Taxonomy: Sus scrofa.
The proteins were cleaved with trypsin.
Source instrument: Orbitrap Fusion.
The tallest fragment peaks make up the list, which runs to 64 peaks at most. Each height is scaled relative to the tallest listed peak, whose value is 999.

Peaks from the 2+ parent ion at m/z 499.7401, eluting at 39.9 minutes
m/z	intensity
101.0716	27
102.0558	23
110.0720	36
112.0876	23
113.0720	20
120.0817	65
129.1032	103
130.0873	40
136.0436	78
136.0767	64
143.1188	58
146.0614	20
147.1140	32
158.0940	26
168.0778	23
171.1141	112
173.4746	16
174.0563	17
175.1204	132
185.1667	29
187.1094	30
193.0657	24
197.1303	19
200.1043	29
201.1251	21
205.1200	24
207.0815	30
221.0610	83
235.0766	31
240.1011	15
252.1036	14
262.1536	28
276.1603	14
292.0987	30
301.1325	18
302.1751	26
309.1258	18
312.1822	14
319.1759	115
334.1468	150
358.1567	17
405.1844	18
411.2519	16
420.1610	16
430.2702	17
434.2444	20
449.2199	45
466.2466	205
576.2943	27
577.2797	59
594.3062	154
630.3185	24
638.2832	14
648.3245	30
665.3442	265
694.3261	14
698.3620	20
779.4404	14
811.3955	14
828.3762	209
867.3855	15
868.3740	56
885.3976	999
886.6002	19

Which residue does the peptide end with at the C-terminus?
R (arginine).

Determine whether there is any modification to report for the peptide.
Yes, it carries dioxidation on M3.

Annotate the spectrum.
101.07 imm Q | 112.09 imm R-NH3 | 120.08 imm F | 143.12 a2 | 158.09 y1-NH3 | 171.11 b2 | 175.12 y1 | 193.07 int GM(+31.99)-CO | 200.10 int AQ | 207.08 int M(+31.99)A-CO | 221.06 int GM(+31.99) | 235.08 int M(+31.99)A | 262.15 y2 | 292.10 int GM(+31.99)A | 319.18 y3 | 334.15 b3 | 405.18 b4 | 420.16 int GM(+31.99)AQ | 449.22 y4-NH3 | 466.25 y4 | 576.29 y5-H2O | 577.28 y5-NH3 | 594.31 y5 | 665.34 y6 | 828.38 y7 | 867.39 y8-H2O | 868.37 y8-NH3 | 885.40 y8

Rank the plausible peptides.
IGM(+31.99)AQFGSR
Certainty: probable
Competing matches: none